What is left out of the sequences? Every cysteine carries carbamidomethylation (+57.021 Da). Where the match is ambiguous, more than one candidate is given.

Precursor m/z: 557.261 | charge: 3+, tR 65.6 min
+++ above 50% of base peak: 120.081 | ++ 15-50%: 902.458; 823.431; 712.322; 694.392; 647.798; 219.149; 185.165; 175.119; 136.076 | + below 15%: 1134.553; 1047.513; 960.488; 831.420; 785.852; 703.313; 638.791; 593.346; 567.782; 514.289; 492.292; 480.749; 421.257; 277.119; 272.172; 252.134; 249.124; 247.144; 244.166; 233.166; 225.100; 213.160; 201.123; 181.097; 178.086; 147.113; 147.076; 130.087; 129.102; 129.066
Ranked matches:
- VFECSSHETTAFVR (near certain, 99%)
Molecular formula: C72H108N20O24S
Observed mass: 1668.761 Da
Peptide ends: one end was not made by the enzyme
Residues the ladder does not order: F12-V13
Assignments: 120.08 = imm(F), 175.12 = y1, 219.15 = a2, 225.10 = internal SH, 247.14 = b2, 249.12 = internal FE-CO, 277.12 = internal FE, 421.26 = y3, 480.75 = y8 2+, 492.29 = y4, 567.78 = y10 2+, 593.35 = y5, 638.79 = y11-H2O 2+, 647.80 = y11 2+, 694.39 = y6, 703.31 = y12-H2O 2+, 712.32 = y12 2+, 785.85 = y13 2+, 823.43 = y7, 960.49 = y8, 1047.51 = y9, 1134.55 = y10

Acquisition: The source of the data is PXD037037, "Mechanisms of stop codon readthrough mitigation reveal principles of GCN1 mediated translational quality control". The study covers Caenorhabditis elegans and Homo sapiens. Protease used: trypsin. These are HCD spectra acquired on Q Exactive HF.